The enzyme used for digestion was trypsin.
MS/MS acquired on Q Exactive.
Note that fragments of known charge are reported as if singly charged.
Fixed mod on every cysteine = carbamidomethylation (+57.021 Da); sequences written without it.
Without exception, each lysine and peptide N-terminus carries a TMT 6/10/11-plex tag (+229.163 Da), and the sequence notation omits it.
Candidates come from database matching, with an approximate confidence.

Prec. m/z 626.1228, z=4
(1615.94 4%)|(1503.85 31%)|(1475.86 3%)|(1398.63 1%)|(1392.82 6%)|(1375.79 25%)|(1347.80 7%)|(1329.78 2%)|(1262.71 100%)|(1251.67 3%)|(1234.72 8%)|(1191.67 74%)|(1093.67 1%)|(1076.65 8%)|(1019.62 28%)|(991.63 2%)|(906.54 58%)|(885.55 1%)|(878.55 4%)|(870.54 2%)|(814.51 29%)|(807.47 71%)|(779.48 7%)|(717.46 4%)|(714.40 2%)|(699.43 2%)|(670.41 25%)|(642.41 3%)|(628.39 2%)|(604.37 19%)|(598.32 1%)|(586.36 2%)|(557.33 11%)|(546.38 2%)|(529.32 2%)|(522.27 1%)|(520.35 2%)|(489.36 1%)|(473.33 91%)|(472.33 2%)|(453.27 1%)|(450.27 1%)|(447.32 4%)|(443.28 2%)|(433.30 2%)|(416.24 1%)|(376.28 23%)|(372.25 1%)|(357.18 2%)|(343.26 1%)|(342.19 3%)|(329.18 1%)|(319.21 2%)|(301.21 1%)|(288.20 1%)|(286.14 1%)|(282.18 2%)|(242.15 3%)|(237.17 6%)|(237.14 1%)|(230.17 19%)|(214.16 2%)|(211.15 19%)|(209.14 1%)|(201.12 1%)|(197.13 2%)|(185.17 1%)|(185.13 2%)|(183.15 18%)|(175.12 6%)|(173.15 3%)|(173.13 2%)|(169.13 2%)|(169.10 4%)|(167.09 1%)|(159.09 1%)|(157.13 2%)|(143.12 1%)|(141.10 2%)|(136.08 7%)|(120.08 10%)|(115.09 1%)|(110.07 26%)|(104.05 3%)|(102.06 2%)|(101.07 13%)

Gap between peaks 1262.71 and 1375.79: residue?
The peaks are 113.08 apart, matching leucine or isoleucine (L/I) with residue mass 113.08.

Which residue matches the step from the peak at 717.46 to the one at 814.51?
The separation is 97.05, consistent with proline (P) at residue mass 97.05.

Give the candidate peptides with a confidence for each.
AAANIHVIGDAIQIAPLMPK
Reliability: confident

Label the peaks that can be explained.
101.07,imm. Q
104.05,imm. M
110.07,imm. H
141.10,internal-AP-CO
157.13,internal-AI-CO
169.10,internal-AP
183.15,internal-PL-CO
185.13,internal-AI
209.14,internal-HV-CO
211.15,internal-PL
214.16,internal-IQ-CO
230.17,tag ion
237.14,internal-HV
237.17,y2 2+
242.15,internal-IQ
282.18,internal-IAP
286.14,internal-IGD
301.21,b1
342.19,internal-PLM
357.18,internal-IGDA
372.25,b2
376.28,y1
443.28,b3
473.33,y2
557.33,b4
586.36,y3-H2O
604.37,y3
642.41,a5
670.41,b5
717.46,y4
779.48,a6
807.47,b6
814.51,y5
878.55,a7
885.55,y6
906.54,b7
991.63,a8
1019.62,b8
1076.65,b9
1191.67,b10
1234.72,a11
1262.71,b11
1347.80,a12
1375.79,b12
1475.86,a13
1503.85,b13

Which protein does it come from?
Flavocytochrome C (hcaD, Q0K5T8), residues 308 to 327.

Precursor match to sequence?
That is an error of +0.6 ppm, since the calculated m/z is 626.1224.